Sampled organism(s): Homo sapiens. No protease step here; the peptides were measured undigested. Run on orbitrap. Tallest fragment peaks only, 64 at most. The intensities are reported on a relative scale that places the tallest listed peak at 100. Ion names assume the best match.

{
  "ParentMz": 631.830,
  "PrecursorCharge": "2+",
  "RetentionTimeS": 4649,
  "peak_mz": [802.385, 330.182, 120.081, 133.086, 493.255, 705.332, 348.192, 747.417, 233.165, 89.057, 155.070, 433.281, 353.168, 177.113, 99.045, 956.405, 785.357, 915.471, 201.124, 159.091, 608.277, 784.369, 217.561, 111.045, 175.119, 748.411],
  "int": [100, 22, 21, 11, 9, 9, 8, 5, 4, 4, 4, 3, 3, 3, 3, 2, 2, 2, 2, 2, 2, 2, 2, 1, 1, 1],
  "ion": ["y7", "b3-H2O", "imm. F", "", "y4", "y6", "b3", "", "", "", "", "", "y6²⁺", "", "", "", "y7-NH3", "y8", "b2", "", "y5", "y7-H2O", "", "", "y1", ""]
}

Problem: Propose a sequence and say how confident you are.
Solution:
  LSFIPPDGNFR | 99%